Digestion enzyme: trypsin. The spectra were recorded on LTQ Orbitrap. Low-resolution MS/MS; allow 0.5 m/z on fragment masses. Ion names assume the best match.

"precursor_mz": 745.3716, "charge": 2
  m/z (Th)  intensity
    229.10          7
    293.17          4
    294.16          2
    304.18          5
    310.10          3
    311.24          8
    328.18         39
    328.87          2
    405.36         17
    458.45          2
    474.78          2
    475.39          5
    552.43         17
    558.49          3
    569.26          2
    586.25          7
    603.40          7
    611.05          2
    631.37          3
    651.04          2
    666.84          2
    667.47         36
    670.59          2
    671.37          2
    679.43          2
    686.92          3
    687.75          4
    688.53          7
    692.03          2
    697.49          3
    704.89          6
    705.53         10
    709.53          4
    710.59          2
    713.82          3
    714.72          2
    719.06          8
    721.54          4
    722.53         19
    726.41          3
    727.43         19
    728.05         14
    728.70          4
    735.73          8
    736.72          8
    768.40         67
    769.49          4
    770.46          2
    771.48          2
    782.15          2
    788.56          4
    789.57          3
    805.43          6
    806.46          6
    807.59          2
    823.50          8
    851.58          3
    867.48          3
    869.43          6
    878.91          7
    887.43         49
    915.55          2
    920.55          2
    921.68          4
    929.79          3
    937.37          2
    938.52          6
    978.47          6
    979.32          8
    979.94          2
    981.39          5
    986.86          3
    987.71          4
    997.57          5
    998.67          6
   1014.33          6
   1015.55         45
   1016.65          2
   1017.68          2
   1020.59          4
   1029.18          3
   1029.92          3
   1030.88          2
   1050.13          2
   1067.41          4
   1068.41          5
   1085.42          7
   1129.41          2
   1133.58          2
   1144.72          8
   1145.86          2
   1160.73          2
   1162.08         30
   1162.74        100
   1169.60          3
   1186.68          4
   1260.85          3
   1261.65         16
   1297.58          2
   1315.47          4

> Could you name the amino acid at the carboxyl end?
It is arginine (R).

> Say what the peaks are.
887.43	y7
1015.55	y8
1162.74	y9
1261.65	y10
631.37	y10^2+
229.10	b2
328.18	b3
603.40	b5
293.17	y2-NH3
869.43	y7-H2O
997.57	y8-H2O
311.24	b3-NH3
586.25	b5-NH3
1016.65	y8 isotope

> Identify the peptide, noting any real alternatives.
{"NNVFQLTDFTER(+6.02)": "99%"}

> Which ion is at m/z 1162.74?
It is y9 at m/z 1162.74: the last 9 residues (FQLTDFTER), charge 1+.

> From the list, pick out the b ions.
b2, b3 and b5.

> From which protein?
tRNA pseudouridine synthase 4 (PUS4, P48567), residues 318 to 329.